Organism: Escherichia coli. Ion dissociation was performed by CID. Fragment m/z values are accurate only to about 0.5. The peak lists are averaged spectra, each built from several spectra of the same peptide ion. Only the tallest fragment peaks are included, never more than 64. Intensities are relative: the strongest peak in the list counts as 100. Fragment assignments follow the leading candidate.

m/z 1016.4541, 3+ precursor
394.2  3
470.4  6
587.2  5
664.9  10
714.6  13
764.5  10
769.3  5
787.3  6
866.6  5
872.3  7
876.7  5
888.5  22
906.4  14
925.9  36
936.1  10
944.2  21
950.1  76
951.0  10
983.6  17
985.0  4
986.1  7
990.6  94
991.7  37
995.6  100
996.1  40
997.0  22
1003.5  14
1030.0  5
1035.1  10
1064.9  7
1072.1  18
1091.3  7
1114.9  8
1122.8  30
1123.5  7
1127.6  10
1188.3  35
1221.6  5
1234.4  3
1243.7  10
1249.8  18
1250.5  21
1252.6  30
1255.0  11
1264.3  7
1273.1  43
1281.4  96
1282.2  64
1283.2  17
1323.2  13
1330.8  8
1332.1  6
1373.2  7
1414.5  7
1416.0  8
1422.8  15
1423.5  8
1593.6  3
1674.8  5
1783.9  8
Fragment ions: y15 2+ = 764.5; y17 2+ = 906.4; y26 3+ = 925.9; y18 2+ = 950.1; y10 = 990.6; y10 M+1 = 991.7; y20 2+ = 1072.1; y21 2+ = 1122.8; y11 = 1127.6; y22 2+ = 1188.3; y23-H2O 2+ = 1243.7; y23 2+ = 1252.6; b24-H2O 2+ = 1255.0; b24 2+ = 1264.3; y24 2+ = 1281.4; y25 2+ = 1330.8; y27 2+ = 1423.5; y16 = 1674.8
Peptide call: AMANVGEMTLMSHFAEAEHPDGISGAM[Oxidation]AR
Confidence: 0.99
Other contenders: none close
Mods: oxidation on M27; Formula: C126H199N37O43S4; Calculated monoisotopic mass: 3046.3405 Da; Share of listed intensity explained: 47%; Protein: Alanine racemase, catabolic (dadX, P29012)